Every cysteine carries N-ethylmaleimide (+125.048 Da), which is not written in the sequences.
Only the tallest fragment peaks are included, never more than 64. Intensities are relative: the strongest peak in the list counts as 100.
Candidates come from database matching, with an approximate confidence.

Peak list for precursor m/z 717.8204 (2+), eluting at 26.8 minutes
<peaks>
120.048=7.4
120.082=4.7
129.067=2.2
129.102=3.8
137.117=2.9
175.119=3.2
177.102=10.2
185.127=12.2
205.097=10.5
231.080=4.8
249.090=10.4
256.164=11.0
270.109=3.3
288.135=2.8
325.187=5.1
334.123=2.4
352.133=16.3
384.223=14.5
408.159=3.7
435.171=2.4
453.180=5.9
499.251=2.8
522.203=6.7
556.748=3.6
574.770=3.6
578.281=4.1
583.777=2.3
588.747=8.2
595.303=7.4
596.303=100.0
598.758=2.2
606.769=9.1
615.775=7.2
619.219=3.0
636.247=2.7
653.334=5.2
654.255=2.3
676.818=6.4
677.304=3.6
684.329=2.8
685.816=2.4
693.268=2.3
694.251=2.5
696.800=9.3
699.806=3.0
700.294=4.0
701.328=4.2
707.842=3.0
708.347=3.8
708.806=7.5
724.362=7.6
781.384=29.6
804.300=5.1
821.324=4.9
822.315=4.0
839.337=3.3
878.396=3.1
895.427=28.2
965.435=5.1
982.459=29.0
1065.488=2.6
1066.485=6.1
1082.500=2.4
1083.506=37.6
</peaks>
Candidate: GFM[+15.9949]TSNGQPDQAR[+10.0083] (prob. 99%)
Formula: C51[13C]6H89N15[15N]4O22S
Mass error: +2.1 ppm
Explained intensity: 77%
Bonds covered: 11 of 12
Protein: Large subunit GTPase 1 homolog (Ns3, Q9W590)
Position in protein: 469-481
Order not shown by the fragments: G1-F2
Labelled peaks:
<peaks>
120.048=7.4 = ?
120.082=4.7 = imm. F
129.067=2.2 = ?
129.102=3.8 = ?
137.117=2.9 = ?
175.119=3.2 = ?
177.102=10.2 = a2
185.127=12.2 = y1
205.097=10.5 = b2
231.080=4.8 = internal M[+15.9949]T-H2O
249.090=10.4 = internal M[+15.9949]T
256.164=11.0 = y2
270.109=3.3 = ?
288.135=2.8 = b3-CH4SO
325.187=5.1 = ?
334.123=2.4 = b3-H2O
352.133=16.3 = b3
384.223=14.5 = y3
408.159=3.7 = ?
435.171=2.4 = b4-H2O
453.180=5.9 = b4
499.251=2.8 = y4
522.203=6.7 = b5-H2O
556.748=3.6 = ?
574.770=3.6 = ?
578.281=4.1 = ?
583.777=2.3 = y11-CH4SO^2
588.747=8.2 = ?
595.303=7.4 = ?
596.303=100.0 = y5
598.758=2.2 = ?
606.769=9.1 = y11-H2O^2
615.775=7.2 = y11^2
619.219=3.0 = ?
636.247=2.7 = b6-H2O
653.334=5.2 = ?
654.255=2.3 = b6
676.818=6.4 = ?
677.304=3.6 = ?
684.329=2.8 = ?
685.816=2.4 = precursor-CH4SO^2
693.268=2.3 = b7-H2O
694.251=2.5 = b7-NH3
696.800=9.3 = ?
699.806=3.0 = ?
700.294=4.0 = ?
701.328=4.2 = ?
707.842=3.0 = ?
708.347=3.8 = ?
708.806=7.5 = ?
724.362=7.6 = y6
781.384=29.6 = y7
804.300=5.1 = ?
821.324=4.9 = b8-H2O
822.315=4.0 = b8-NH3
839.337=3.3 = b8
878.396=3.1 = y8-NH3
895.427=28.2 = y8
965.435=5.1 = y9-NH3
982.459=29.0 = y9
1065.488=2.6 = y10-H2O
1066.485=6.1 = y10-NH3
1082.500=2.4 = ?
1083.506=37.6 = y10
</peaks>

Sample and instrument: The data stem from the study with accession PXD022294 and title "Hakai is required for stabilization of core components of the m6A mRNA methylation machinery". The biological source of the sample is Drosophila melanogaster. Experimental condition: strain: S2R+; material: cells; silac mix: Hakai knockdown (heavy) vs lacZ control knockdown (light), forward. The peptides come from proteins digested with trypsin. Which instrument and fragmentation? Q Exactive Plus and HCD.